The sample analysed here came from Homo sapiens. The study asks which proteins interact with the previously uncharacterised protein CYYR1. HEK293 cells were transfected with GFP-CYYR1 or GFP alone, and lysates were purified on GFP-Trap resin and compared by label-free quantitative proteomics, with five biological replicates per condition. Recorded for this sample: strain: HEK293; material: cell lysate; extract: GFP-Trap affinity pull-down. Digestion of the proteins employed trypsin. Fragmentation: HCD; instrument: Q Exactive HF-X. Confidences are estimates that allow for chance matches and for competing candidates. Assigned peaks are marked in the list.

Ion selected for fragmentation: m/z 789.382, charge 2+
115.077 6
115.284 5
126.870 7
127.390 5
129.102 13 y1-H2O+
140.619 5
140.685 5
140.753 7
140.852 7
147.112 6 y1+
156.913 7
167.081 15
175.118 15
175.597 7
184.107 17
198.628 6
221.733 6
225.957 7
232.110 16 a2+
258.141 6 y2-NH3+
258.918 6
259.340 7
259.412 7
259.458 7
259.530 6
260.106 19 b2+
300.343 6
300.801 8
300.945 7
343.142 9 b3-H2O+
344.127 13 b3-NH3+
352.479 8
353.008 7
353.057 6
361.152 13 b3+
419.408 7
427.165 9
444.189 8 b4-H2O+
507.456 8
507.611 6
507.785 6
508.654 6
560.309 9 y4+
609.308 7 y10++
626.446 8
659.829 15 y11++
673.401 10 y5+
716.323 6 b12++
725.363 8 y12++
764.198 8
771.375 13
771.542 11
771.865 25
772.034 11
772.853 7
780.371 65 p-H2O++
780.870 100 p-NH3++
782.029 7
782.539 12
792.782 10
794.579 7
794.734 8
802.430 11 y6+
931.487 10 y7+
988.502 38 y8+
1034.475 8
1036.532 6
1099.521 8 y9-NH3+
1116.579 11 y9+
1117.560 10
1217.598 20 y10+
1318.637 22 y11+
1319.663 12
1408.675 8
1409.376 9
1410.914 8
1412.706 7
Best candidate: QMTTQGEELREQK
Assignment confidence: 0.99
Chemical formula: C63H108N20O25S; Theoretical neutral mass: 1576.7515 Da; Intensity explained: 50%; Bonds covered: 10 of 12; Order not fixed by the main ion series: R10-Q12